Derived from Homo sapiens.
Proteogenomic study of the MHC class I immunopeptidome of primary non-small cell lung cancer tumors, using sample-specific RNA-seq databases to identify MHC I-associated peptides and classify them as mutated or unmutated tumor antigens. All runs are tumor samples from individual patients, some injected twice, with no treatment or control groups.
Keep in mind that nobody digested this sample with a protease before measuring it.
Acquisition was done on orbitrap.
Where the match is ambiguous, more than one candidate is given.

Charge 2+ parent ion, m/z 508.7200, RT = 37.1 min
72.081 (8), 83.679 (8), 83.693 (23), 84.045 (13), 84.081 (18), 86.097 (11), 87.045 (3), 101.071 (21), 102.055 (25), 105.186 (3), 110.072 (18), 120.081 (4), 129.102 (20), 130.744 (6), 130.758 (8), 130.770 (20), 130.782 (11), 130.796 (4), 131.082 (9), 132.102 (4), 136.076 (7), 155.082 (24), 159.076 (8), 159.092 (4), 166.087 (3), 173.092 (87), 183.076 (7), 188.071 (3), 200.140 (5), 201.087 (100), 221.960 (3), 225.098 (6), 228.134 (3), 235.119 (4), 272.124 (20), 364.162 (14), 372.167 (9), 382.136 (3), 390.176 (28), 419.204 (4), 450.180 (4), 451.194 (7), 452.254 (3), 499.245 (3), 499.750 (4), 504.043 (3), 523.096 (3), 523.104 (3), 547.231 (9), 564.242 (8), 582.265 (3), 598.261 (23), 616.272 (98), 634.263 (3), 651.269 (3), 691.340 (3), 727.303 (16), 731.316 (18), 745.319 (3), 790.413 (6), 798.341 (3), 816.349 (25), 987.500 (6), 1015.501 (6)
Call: AEAEPEHSF
Posterior probability: 99%
Mods: none; Molecular formula: C44H61N11O17; Explained intensity: 60%; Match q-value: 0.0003; Protein match: Plectin (PLEC, Q15149); Protein's organism: Homo sapiens; Order not fixed by the main ion series: A1-E2, P5-E6, H7-S8
Fragment ions:
72.081 8 none
83.679 8 none
83.693 23 none
84.045 13 imm E-H2O
84.081 18 none
86.097 11 none
87.045 3 none
101.071 21 none
102.055 25 imm E
105.186 3 none
110.072 18 imm H
120.081 4 imm F
129.102 20 none
130.744 6 none
130.758 8 none
130.770 20 none
130.782 11 none
130.796 4 none
131.082 9 none
132.102 4 none
136.076 7 none
155.082 24 none
159.076 8 none
159.092 4 none
166.087 3 y1
173.092 87 a2
183.076 7 b2-H2O
188.071 3 none
200.140 5 none
201.087 100 b2
221.960 3 none
225.098 6 internal HS
228.134 3 none
235.119 4 none
272.124 20 b3
364.162 14 internal PEH
372.167 9 y3-H2O
382.136 3 none
390.176 28 y3
419.204 4 none
450.180 4 none
451.194 7 internal PEHS
452.254 3 none
499.245 3 none
499.750 4 none
504.043 3 none
523.096 3 none
523.104 3 none
547.231 9 none
564.242 8 none
582.265 3 none
598.261 23 y5-H2O
616.272 98 y5
634.263 3 none
651.269 3 none
691.340 3 none
727.303 16 y6-H2O
731.316 18 none
745.319 3 y6
790.413 6 none
798.341 3 y7-H2O
816.349 25 y7
987.500 6 none
1015.501 6 none
Probably co-isolated: SAQPSPHYM/2 at m/z 509.23, with 159.076 = b2, 450.180 = y3, 547.231 = y4, 634.263 = y5, 731.316 = y6